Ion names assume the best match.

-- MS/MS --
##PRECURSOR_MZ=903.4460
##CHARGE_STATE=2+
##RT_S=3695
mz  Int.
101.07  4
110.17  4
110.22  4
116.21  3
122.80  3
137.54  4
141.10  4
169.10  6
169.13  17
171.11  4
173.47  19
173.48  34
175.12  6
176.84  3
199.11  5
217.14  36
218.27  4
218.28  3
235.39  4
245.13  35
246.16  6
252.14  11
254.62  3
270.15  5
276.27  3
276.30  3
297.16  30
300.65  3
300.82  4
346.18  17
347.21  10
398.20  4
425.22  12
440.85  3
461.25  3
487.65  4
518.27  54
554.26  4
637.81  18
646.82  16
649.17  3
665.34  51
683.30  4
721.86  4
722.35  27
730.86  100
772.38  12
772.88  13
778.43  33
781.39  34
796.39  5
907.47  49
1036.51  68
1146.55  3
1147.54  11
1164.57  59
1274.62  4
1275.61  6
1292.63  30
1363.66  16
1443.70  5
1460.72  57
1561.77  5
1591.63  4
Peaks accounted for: 175.12 is y1 +R, 246.16 is y2 +A, 347.21 is y3 +T, 461.25 is y4 +N, 518.27 is y5 +G, 665.34 is y6 +F, 778.43 is y7 +L, 907.47 is y8 +E, 1036.51 is y9 +E, 1164.57 is y10 +Q, 1292.63 is y11 +Q, 646.82 is y11++, 1363.66 is y12 +A, 1460.72 is y13 +P, 730.86 is y13++, 1561.77 is y14 +T, 781.39 is y14++, 245.13 is b2 +LM, 346.18 is b3 +T, 1146.55 is y10-H2O, 1147.54 is y10-NH3, 1274.62 is y11-H2O, 1275.61 is y11-NH3, 637.81 is y11-H2O++, 1443.70 is y13-NH3, 721.86 is y13-H2O++, 722.35 is y13-NH3++, 772.38 is y14-H2O++, 772.88 is y14-NH3++, 217.14 is a2, 141.10 is int(PA-CO), 169.10 is int(PA), 171.11 is int(TP-CO), 199.11 is int(TP), 252.14 is int(TPA-H2O), 270.15 is int(TPA), 297.16 is int(PAQ), 398.20 is int(TPAQ), 425.22 is int(PAQQ), 554.26 is int(PAQQE), 683.30 is int(PAQQEE), 101.07 is immonium Q
Peptide call: LMTPAQQEELFGNTAR 99%
Molecular formula: C77H124N22O26S; Calculated monoisotopic mass: 1804.8778 Da; Error: -0.2 ppm; Intensity explained: 86%; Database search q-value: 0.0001; From protein: Catalase (katA, Q72WJ8); Location: 429-444; Protein's organism: Nitratidesulfovibrio vulgaris; Observed mass: 1804.877 Da

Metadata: Species: Nitratidesulfovibrio vulgaris str. Hildenborough. Sample details: strain: Hildenborough DSM 644; material: whole cell pellet; treatment: no sulfamethoxazole; dose: 0 µM; medium: hydrogen, acetate, sulfate; time: day 31, late stationary phase; extract: tryptic digest of crude extract. Digestion protease: trypsin. Precursors were fragmented using HCD; instrument: Orbitrap Fusion.